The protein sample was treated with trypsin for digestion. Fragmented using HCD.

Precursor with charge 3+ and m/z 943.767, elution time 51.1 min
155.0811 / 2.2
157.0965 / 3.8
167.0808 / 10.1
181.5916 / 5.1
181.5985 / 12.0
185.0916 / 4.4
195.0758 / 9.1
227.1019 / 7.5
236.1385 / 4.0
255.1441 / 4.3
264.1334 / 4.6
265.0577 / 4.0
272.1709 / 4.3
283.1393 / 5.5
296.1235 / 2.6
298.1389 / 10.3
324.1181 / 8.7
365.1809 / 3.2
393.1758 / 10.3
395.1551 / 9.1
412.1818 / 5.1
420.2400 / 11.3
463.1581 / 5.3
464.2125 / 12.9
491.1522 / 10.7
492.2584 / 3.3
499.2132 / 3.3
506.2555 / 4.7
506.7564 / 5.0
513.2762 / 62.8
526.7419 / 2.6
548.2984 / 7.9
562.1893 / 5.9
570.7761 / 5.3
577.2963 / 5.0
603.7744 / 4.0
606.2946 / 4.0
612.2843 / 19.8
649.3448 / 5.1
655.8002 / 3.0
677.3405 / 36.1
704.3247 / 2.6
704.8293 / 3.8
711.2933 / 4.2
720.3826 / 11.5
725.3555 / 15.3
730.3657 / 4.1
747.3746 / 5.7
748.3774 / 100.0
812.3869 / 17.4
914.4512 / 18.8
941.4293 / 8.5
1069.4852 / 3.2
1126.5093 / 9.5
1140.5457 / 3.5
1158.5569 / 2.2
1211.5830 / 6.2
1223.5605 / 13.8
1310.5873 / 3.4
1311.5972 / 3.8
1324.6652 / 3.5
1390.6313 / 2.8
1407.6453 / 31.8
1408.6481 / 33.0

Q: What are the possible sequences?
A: {"(tmtpro)-DQEAPS(ph)PEALPSPGQESPDGPSPR": 0.99}

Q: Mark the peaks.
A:
mz,ion
272.1709,y2+
513.2762,y5+
725.3555,y7+
812.3869,y8+
941.4293,y9+
1069.4852,y10+
1126.5093,y11+
1223.5605,y12+
612.2843,y12++
1310.5873,y13+
655.8002,y13++
1407.6453,y14+
704.3247,y14++
420.2400,b1+
548.2984,b2+
677.3405,b3+
748.3774,b4+
255.1441,y2-NH3+
603.7744,y12-NH3++
1390.6313,y14-NH3+
730.3657,b4-H2O+
914.4512,b6-H3PO4+
1140.5457,b8-H3PO4+
1211.5830,b9-H3PO4+
1324.6652,b10-H3PO4+
649.3448,a3+
720.3826,a4+
155.0811,internal PG
157.0965,internal PS-CO
167.0808,internal PS-H2O
185.0916,internal PS
227.1019,internal PE
265.0577,internal PS(ph)
283.1393,internal PGQ
298.1389,internal EAP
412.1818,internal PGQE
491.1522,internal PS(ph)PE
499.2132,internal PGQES
562.1893,internal PS(ph)PEA
704.8293,y14++ 13C
1311.5972,y13+ 13C
1408.6481,y14+ 13C